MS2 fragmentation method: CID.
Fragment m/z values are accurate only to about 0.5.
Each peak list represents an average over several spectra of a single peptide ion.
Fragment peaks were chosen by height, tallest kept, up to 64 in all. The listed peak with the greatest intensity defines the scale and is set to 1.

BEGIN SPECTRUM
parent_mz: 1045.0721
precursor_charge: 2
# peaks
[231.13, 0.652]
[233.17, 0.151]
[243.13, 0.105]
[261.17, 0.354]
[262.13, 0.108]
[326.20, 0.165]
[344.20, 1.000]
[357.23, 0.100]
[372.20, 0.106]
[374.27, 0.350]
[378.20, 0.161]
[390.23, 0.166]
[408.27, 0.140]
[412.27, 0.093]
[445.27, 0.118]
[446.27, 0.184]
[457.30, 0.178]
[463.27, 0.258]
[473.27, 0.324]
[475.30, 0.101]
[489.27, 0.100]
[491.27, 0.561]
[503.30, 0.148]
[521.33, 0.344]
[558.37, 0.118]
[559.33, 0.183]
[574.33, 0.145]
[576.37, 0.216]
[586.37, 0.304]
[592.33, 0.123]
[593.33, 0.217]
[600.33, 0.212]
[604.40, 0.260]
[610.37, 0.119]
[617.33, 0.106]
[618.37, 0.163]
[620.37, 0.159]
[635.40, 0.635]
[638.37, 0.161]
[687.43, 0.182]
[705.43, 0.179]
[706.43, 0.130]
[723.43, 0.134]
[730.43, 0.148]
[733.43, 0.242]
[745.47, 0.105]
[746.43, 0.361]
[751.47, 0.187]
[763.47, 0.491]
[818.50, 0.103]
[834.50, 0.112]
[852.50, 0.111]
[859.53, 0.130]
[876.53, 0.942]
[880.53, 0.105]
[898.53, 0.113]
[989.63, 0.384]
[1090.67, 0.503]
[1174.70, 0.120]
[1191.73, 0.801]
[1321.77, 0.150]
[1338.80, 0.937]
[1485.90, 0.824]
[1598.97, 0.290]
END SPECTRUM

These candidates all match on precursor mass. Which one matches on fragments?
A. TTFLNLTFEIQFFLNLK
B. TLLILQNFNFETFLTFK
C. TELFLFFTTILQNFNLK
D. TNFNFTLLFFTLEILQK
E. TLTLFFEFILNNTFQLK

TELFLFFTTILQNFNLK, listed as C. Count the b and y ions that match: 3 for A, 0 for B, 17 for C, 1 for D and 5 for E.

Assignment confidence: 98%
Peaks accounted for: b2 = 231.13; y2-NH3 = 243.13; b3-H2O = 326.20; b3 = 344.20; y3-NH3 = 357.23; y3 = 374.27; a4 = 463.27; b4-H2O = 473.27; b4 = 491.27; y4-H2O = 503.30; y4 = 521.33; a5 = 576.37; b5-H2O = 586.37; b5 = 604.40; y5-H2O = 617.33; y5-NH3 = 618.37; y5 = 635.40; a6 = 723.43; b6-H2O = 733.43; y6-H2O = 745.47; y6-NH3 = 746.43; b6 = 751.47; y6 = 763.47; y7-NH3 = 859.53; y7 = 876.53; b7-H2O = 880.53; b7 = 898.53; y8 = 989.63; y9 = 1090.67; y10-NH3 = 1174.70; y10 = 1191.73; y11-NH3 = 1321.77; y11 = 1338.80; y12 = 1485.90; y13 = 1598.97